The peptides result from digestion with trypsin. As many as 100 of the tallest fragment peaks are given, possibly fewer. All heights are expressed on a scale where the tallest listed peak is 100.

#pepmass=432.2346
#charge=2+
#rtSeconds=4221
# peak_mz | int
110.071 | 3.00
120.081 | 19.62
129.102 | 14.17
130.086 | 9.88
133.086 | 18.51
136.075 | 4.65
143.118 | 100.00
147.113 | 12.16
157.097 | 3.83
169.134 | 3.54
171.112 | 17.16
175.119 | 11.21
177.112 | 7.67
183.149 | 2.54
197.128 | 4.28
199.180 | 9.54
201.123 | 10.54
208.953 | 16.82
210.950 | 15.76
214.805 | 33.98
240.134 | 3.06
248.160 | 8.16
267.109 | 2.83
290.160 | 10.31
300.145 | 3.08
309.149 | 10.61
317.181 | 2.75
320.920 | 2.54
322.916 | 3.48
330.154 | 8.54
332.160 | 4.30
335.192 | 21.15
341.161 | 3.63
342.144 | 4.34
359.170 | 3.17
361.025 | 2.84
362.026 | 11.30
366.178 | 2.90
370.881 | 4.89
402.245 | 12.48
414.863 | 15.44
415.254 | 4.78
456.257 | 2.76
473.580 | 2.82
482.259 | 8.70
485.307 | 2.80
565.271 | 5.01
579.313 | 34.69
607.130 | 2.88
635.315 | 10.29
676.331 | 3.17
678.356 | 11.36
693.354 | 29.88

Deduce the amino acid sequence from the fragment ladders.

The precursor at m/z 432.2346 with charge 2+ has a neutral mass of 862.455 Da.

y ions read from the C-terminal end; the starting point is water plus a proton (19.018):
y1 147.113: +128.095 = K
y2 248.160: +101.047 = T
y3 335.192: +87.032 = S
y4 482.259: +147.067 = F
y5 579.313: +97.054 = P
y6 693.354: +114.041 = N
The whole peptide (MH+) lies 170.11 above the last y ion, matching perhaps A + V, or G + L/I (order unknown)

Reading, N- to C-terminus: (170.11 Da)NPFSTK (unresolved stretches are given as masses).

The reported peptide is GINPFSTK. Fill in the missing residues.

170.11 = GI (calculated 170.106)
Whole peptide: calculated 862.455 Da, measured 862.455.

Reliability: secure
Annotation: 147.113 y1, 248.160 y2, 335.192 y3, 482.259 y4, 579.313 y5, 290.160 y5^2, 693.354 y6, 171.112 b2, 129.102 y1-H2O, 130.086 y1-NH3, 317.181 y3-H2O, 676.331 y6-NH3, 143.118 a2, 332.160 int PFS, 359.170 int NPF, 120.081 immonium F